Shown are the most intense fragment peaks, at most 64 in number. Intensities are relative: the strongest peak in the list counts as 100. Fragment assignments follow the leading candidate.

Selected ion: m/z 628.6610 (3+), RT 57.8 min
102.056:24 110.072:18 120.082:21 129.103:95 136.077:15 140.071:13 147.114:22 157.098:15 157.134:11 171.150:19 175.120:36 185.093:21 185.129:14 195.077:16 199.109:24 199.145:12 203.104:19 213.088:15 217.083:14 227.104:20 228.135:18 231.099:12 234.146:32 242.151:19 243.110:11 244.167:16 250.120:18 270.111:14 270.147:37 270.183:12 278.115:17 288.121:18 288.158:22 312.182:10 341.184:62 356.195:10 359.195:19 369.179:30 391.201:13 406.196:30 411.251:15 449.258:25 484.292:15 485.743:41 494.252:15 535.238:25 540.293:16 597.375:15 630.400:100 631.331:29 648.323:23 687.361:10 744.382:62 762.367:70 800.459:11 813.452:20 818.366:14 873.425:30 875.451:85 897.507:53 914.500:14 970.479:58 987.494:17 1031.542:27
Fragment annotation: 175.120 y1+ | 312.182 y2+ | 411.251 y3+ | 540.293 y4+ | 687.361 y5+ | 744.382 y6+ | 873.425 y7+ | 970.479 y8+ | 485.743 y8++ | 484.292 b5+ | 597.375 b6+ | 813.452 b8+ | 914.500 b9+ | 243.110 internal-GNA | 356.195 internal-IGNA | 102.056 imm(E) | 110.072 imm(H) | 120.082 imm(F)
Peptide call: KIGNAISETPEGFEVHR
Confidence in the match: high
Mods: none
Molecular formula: C82H130N24O27
Calculated mass: 1882.9537 Da
Matched intensity: 26%
Bonds covered: 11 of 16
Protein: 2-oxoglutarate dehydrogenase, mitochondrial (KGD1, A0A1D8PJ26)

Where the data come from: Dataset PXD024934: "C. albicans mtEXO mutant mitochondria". Species of origin: Candida albicans. Conditions of this sample: material: isolated mitochondria; extract: FASP trypsin digest. The proteins were cleaved with trypsin. Precursors were fragmented using HCD; instrument: LTQ Orbitrap Elite.